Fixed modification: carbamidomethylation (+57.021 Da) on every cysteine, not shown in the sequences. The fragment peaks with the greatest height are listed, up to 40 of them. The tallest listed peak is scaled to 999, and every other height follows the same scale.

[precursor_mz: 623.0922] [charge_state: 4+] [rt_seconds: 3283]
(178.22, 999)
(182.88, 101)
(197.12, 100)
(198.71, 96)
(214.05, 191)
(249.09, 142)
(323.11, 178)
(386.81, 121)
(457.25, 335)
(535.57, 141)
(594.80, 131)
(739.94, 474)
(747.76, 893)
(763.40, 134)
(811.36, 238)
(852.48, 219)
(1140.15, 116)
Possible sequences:
* TM(+15.99)PPTK(+114.04)PQPPARPPPPVLPANR (confidence 60%)
Precursor neutral mass: 2488.340 Da
Peak labels: {"249.09": "b2", "457.25": "y4", "739.94": "y14(2+)", "747.76": "y20(3+)"}

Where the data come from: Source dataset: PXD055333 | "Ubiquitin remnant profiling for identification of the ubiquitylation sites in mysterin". The sample under study is from Homo sapiens. The sample: strain: HEK293T; material: cells; extract: K-ε-GG ubiquitin remnant peptide enrichment. Enzyme: trypsin. Mass spectrometer Orbitrap Fusion Lumos, fragmentation HCD.